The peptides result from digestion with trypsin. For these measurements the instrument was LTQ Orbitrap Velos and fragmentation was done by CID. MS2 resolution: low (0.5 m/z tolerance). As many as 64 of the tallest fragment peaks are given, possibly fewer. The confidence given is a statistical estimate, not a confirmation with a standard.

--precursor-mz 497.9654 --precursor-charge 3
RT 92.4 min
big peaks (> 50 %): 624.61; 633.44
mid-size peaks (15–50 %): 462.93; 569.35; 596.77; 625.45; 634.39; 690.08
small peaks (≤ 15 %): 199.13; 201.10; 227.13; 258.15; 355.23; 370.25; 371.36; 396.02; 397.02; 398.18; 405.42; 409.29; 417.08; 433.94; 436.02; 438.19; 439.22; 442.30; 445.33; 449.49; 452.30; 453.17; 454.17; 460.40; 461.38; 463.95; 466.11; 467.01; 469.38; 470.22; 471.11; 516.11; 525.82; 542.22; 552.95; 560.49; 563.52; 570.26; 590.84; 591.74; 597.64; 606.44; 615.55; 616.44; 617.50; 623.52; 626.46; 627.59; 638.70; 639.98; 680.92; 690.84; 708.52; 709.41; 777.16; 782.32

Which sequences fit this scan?
1. ILQSIANHVLFTK(+8.01)	confident, 99%

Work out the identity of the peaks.
y5 615.55; y8^2+ 469.38; y10^2+ 569.35; y11^2+ 633.44; y12^2+ 690.08; b2 227.13; b3 355.23; b4 442.30; y11-H2O^2+ 624.61; a2 199.13

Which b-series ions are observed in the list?
b2, b3 and b4.